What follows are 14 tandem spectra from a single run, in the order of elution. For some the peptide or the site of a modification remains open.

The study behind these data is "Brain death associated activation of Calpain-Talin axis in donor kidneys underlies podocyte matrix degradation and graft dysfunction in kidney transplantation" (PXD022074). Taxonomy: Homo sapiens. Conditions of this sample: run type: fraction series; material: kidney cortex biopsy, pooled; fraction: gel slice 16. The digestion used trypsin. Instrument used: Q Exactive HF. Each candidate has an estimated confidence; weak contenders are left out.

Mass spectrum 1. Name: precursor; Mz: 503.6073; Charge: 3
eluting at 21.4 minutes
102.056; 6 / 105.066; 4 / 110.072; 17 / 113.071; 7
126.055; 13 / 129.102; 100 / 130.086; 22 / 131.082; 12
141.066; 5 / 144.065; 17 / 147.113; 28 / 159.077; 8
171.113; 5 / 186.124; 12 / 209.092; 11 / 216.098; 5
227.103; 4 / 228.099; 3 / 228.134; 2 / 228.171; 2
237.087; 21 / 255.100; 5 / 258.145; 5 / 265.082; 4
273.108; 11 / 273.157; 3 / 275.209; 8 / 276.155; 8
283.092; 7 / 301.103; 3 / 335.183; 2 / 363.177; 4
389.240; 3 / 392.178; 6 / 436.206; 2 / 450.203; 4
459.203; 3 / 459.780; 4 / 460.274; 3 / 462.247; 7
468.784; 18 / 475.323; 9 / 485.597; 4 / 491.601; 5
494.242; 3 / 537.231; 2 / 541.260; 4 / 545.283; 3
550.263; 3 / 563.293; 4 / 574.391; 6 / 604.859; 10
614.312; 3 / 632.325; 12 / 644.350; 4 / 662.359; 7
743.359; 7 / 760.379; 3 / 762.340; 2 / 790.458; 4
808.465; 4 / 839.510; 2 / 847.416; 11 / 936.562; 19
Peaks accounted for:
147.113 y1
275.209 y2
475.323 y4
574.391 y5
839.510 y8
936.562 y9
468.784 y9 2+
604.859 y12 2+
301.103 b2
129.102 y1-H2O
130.086 y1-NH3
459.780 y9-H2O 2+
460.274 y9-NH3 2+
283.092 b2-H2O
144.065 a1
273.108 a2
273.157 internal SGK
363.177 internal PGAH
462.247 internal PGAHV
563.293 internal PGAHVT
102.056 imm E
110.072 imm H
Putative IDs: {"[Acetyl]-EESGKPGAHVTVKK": "favoured"}

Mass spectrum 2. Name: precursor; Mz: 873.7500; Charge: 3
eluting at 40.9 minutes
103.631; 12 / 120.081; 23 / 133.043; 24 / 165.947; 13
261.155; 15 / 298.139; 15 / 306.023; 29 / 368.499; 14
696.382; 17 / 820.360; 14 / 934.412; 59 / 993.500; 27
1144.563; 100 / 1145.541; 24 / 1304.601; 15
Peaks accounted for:
261.155 y2
820.360 y7
934.412 y8
1144.563 y10
1304.601 y11
696.382 b6
993.500 b9
298.139 internal PAE
120.081 imm F
133.043 imm C(cam)
Putative IDs: {"VKSHIMPAEFSSC[Carbamidomethyl]PLNSDEEVNK selected as M+1": "probable"}
Mods: carbamidomethylation on C13

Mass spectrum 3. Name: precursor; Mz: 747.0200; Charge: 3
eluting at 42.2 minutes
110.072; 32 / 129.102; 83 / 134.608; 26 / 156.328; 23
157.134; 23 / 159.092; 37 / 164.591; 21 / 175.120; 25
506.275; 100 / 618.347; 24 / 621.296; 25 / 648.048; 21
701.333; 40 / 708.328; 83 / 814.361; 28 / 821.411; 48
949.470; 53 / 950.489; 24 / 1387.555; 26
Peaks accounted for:
175.120 y1
506.275 y4
621.296 y5
708.328 y6
821.411 y7
949.470 y8
701.333 b7
Putative IDs: {"KC[Carbamidomethyl]NGGAINC[Carbamidomethyl]TNVQISDSPFR selected as M+1": "probable"}
Mods: carbamidomethylation on C2 and carbamidomethylation on C9

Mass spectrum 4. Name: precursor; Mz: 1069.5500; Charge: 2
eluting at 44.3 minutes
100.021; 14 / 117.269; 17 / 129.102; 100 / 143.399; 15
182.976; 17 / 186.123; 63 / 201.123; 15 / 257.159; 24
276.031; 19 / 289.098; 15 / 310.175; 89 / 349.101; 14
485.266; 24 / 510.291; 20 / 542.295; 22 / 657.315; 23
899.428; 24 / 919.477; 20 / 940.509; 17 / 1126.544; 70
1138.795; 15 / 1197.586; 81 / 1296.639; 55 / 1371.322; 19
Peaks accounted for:
310.175 y2
510.291 y4
899.428 y7
1126.544 y10
1197.586 y11
1296.639 y12
919.477 y18 2+
485.266 b5
542.295 b6
657.315 b7
940.509 b10
129.102 y1-H2O
201.123 a2
186.123 internal GK
257.159 internal AGK
289.098 internal C[Carbamidomethyl]Q
Putative IDs: {"EVAGKGDALVAGGIC[Carbamidomethyl]QTSIYK selected as M+1": "secure"}
Mods: carbamidomethylation on C15

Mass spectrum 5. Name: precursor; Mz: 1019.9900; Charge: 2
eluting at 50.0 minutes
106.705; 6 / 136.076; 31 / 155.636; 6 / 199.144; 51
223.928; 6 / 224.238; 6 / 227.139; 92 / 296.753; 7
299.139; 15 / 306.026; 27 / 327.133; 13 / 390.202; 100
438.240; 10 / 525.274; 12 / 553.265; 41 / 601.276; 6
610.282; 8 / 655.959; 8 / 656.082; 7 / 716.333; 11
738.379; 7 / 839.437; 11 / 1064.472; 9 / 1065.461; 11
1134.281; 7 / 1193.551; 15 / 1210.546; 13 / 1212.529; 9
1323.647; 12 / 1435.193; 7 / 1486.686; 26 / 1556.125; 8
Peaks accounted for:
438.240 y3
610.282 y5
738.379 y6
839.437 y7
1323.647 y11
227.139 b2
390.202 b3
553.265 b4
716.333 b5
1193.551 y10-NH3
199.144 a2
525.274 a4
299.139 internal YY-CO
327.133 internal YY
136.076 imm Y
Putative IDs: {"[Delta:H(2)C(2)]-SLYYYIQQDTKGDYQK": "favoured"}

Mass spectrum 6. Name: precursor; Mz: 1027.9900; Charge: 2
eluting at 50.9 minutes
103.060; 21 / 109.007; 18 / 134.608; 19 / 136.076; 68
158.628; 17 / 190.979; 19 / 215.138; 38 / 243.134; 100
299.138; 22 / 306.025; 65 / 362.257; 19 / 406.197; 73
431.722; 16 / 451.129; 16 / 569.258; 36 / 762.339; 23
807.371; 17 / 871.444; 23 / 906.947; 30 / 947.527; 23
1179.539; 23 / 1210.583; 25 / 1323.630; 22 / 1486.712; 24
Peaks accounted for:
1486.712 y12
243.134 b2
406.197 b3
569.258 b4
215.138 a2
136.076 imm Y
Putative IDs: {"[Acetyl]-SLYYYIQQDTKGDYQK": "outside chance"}

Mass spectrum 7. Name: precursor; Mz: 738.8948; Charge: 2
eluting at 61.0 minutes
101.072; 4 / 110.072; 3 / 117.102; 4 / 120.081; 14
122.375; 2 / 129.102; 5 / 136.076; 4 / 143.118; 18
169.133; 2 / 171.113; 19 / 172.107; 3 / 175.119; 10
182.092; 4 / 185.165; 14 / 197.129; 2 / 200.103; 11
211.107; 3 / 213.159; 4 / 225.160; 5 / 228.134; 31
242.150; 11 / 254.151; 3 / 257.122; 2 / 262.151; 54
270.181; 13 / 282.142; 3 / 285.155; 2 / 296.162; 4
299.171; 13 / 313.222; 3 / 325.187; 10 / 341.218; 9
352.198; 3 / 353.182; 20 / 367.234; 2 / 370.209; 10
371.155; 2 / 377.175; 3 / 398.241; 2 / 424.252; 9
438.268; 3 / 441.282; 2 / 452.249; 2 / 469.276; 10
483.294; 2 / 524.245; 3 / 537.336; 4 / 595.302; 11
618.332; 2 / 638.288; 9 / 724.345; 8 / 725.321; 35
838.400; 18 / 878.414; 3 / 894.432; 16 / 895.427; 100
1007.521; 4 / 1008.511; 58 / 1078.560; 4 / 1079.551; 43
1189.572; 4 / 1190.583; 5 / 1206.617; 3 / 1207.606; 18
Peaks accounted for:
175.119 y1
262.151 y2
377.175 y3
524.245 y4
638.288 y5
725.321 y6
838.400 y7
895.427 y8
1008.511 y9
1079.551 y10
1207.606 y11
171.113 b2
270.181 b3
398.241 b4
469.276 b5
1190.583 y11-NH3
595.302 y11-H2O 2+
452.249 b5-NH3
143.118 a2
441.282 a5
172.107 internal QA-CO
185.165 internal LV-CO
200.103 internal QA
213.159 internal LV
228.134 internal VQ
242.150 internal ALG
299.171 internal VQA
341.218 internal LVQ
370.209 internal QALG
101.072 imm Q
120.081 imm F
Putative IDs: {"GLVQALGLSNFN[Deamidated]SR": "secure"}
Mods: deamidation on N12

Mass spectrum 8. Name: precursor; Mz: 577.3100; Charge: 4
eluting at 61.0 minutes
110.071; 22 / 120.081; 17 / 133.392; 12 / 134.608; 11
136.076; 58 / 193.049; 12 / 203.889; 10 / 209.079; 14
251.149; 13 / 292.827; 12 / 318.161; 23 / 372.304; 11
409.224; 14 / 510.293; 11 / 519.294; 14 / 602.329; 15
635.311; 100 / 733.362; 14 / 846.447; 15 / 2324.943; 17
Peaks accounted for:
409.224 y3
635.311 y5
318.161 y5 2+
110.071 imm H
120.081 imm F
136.076 imm Y
Putative IDs: {"YSEGIKHVLQTFGPIPEFSR selected as M+1": "uncertain"}

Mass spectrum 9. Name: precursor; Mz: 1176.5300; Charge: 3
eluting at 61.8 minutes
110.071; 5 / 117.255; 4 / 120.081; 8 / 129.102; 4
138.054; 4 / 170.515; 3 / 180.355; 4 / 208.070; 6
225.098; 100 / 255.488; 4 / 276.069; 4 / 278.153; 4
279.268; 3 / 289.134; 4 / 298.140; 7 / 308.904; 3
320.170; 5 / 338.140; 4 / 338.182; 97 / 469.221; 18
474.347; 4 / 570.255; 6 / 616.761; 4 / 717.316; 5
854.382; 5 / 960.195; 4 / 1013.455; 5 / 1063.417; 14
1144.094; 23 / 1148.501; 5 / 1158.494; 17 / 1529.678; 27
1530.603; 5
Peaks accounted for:
278.153 y2
570.255 y4
717.316 y5
854.382 y6
1529.678 y25 2+
225.098 b2
338.182 b3
469.221 b4
129.102 y1-H2O
320.170 b3-H2O
298.140 internal PAE
110.071 imm H
120.081 imm F
Putative IDs: {"SHIMPAEFSSC[Carbamidomethyl]PLNSDEEVN[Deamidated]KWLHFYEMK selected as M+1": "uncertain", "SHIMPAEFSSC[Carbamidomethyl]PLN[Deamidated]SDEEVNKWLHFYEMK selected as M+1": "uncertain"}

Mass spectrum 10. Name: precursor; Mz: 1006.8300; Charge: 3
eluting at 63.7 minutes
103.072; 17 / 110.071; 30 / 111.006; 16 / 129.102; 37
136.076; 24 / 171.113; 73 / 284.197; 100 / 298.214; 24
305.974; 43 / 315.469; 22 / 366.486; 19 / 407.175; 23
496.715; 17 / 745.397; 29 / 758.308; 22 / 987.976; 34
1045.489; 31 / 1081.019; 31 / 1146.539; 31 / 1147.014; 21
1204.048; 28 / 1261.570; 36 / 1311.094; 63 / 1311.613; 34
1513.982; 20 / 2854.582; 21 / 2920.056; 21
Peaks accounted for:
987.976 y19 2+
1045.489 y20 2+
1081.019 y21 2+
1146.539 y22 2+
1204.048 y23 2+
1261.570 y24 2+
1311.094 y25 2+
171.113 b2
284.197 b3
129.102 y1-H2O
298.214 internal AIL
110.071 imm H
Putative IDs: {"VAILVDDMADTC[Carbamidomethyl]GTIC[Carbamidomethyl]HAADKLLSAGATK selected as M+1": "probable"}
Mods: carbamidomethylation on C12 and carbamidomethylation on C16

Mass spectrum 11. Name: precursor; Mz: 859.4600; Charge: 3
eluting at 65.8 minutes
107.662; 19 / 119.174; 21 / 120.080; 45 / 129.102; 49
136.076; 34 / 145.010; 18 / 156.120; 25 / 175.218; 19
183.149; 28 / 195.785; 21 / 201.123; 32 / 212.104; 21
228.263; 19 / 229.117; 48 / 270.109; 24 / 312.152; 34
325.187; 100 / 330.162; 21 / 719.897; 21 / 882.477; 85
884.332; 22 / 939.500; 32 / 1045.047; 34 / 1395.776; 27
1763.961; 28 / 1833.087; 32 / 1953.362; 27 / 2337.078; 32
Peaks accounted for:
1395.776 y11
1763.961 y15
882.477 y15 2+
939.500 y16 2+
229.117 b2
330.162 b3
129.102 y1-H2O
312.152 b3-H2O
201.123 a2
212.104 internal NP
325.187 internal PLN
120.080 imm F
136.076 imm Y
Putative IDs: {"IDTASPLNPEAAVLYEKDIQLFK selected as M+1": "uncertain"}

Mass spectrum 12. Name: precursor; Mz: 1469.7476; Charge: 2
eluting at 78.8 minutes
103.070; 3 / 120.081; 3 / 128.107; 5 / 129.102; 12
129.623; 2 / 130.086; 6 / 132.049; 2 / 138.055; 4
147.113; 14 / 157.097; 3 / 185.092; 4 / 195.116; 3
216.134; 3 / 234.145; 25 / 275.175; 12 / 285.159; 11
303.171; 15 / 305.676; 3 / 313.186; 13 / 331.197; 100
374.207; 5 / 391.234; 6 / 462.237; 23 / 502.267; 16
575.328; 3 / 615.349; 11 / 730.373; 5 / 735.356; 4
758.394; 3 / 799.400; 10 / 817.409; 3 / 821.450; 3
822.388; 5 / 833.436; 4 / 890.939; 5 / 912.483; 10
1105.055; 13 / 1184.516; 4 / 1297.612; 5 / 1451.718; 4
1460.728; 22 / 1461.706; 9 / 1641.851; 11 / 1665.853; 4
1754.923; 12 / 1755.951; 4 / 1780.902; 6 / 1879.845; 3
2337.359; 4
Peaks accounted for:
147.113 y1
234.145 y2
331.197 y3
462.237 y4
575.328 y5
735.356 y6
822.388 y7
1184.516 y11
1297.612 y12
1665.853 y15
833.436 y15 2+
1780.902 y16
890.939 y16 2+
1105.055 y20 2+
303.171 b2
374.207 b3
502.267 b4
615.349 b5
730.373 b6
817.409 b7
821.450 b14 2+
129.102 y1-H2O
130.086 y1-NH3
216.134 y2-H2O
313.186 y3-H2O
285.159 b2-H2O
799.400 b7-H2O
912.483 b8-H2O
128.107 a1
275.175 a2
1460.728 p-H2O 2+
157.097 internal PS-CO
185.092 internal PS
120.081 imm F
Putative IDs: {"[Acetyl]-IFAQLDSIIDDRVILSSSTSC[Carbamidomethyl]LMPSK": "probable"}
Mods: acetylation on the N-terminus and carbamidomethylation on C21

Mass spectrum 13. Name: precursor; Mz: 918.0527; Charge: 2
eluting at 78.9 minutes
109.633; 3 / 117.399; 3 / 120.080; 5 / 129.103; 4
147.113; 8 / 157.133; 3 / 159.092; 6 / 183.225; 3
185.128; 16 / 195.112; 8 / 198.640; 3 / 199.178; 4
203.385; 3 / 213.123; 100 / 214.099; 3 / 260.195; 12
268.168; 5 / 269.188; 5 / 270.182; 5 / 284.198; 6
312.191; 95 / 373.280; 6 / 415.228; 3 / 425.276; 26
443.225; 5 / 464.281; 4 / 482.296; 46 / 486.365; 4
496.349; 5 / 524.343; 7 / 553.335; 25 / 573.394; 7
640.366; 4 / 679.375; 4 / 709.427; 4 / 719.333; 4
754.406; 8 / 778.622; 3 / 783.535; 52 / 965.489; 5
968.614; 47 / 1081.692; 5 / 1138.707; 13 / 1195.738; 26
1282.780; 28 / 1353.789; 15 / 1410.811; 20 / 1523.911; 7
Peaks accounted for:
147.113 y1
260.195 y2
373.280 y3
486.365 y4
573.394 y5
783.535 y7
968.614 y9
1081.692 y10
1138.707 y11
1195.738 y12
1282.780 y13
1353.789 y14
1410.811 y15
1523.911 y16
213.123 b2
312.191 b3
425.276 b4
482.296 b5
553.335 b6
640.366 b7
754.406 b9
129.103 y1-H2O
195.112 b2-H2O
464.281 b5-H2O
679.375 b8-H2O
185.128 a2
284.198 a3
270.182 internal VLG
524.343 internal PLSLL
Putative IDs: {"[Acetyl]-VAVLGASGGIGQPLSLLLK": "probable"}
Mods: acetylation on the N-terminus

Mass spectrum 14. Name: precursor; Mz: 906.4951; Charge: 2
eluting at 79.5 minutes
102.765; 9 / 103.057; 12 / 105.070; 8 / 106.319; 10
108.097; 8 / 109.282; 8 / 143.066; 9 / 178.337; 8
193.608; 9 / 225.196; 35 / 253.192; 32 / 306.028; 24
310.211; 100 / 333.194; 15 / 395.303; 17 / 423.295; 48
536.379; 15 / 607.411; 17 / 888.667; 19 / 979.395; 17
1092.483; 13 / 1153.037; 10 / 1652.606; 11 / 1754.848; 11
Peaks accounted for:
333.194 y2
979.395 y8
1092.483 y9
253.192 b2
310.211 b3
423.295 b4
536.379 b5
607.411 b6
225.196 a2
395.303 a4
Putative IDs: {"[Delta:H(2)C(2)]-ILGILALIDEGETDWK": "probable"}
Mods: an acetaldehyde adduct on the N-terminus